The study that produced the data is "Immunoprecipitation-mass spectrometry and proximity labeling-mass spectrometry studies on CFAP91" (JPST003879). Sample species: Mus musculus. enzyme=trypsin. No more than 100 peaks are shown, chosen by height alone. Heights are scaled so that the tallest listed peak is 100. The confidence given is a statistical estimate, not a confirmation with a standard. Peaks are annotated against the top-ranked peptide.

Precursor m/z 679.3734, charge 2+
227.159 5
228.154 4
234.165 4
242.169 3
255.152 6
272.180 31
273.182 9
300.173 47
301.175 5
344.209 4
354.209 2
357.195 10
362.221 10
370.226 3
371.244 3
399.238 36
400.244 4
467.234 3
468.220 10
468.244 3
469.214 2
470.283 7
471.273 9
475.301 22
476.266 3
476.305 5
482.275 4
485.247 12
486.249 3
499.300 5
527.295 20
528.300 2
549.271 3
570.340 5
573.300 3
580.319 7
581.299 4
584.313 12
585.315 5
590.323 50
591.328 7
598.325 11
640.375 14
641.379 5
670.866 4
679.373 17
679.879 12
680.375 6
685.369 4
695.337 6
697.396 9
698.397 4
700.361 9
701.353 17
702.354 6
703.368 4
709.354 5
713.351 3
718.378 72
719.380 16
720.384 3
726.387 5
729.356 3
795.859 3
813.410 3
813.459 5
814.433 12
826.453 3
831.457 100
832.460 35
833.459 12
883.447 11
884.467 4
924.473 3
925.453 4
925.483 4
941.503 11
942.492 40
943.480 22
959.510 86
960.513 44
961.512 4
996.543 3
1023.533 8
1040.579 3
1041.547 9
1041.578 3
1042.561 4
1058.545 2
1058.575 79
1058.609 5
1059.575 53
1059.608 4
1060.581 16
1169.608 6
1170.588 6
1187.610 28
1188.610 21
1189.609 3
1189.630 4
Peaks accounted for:
y5 590.323
y5 M+1 591.328
b5 640.375
b5 M+1 641.379
prec-NH3^2 670.866
prec^2 679.373
prec^2 M+1 679.879
prec^2 M+2 680.375
y6-H2O 700.361
y6-NH3 701.353
y6-NH3 M+1 702.354
y6 718.378
y6 M+1 719.380
y6 M+2 720.384
y7-H2O 813.459
y7-NH3 814.433
y7 831.457
y7 M+1 832.460
y7 M+2 833.459
b7 883.447
y8-H2O 941.503
y8-NH3 942.492
y8 959.510
y8 M+1 960.513
y8 M+2 961.512
b8 996.543
y9-H2O 1040.579
y9-NH3 1041.547
y9-H2O M+1 1041.578
y9 1058.575
y9 M+1 1059.575
y9 M+2 1060.581
y10-H2O 1169.608
y10-NH3 1170.588
y10 1187.610
y10 M+1 1188.610
y10 M+2 1189.609
Interpretation: (+57.02)-LEVQLQDLQSK - 85%
Mods: carbamidomethylation on the N-terminus | Formula: C58H100N16O21 | Mass error: +5.4 ppm | Share of listed intensity explained: 64% | Bond coverage: 8 of 10 | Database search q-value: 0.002 | Measured neutral mass: 1356.732 Da | Order not shown by the fragments: Q9-K11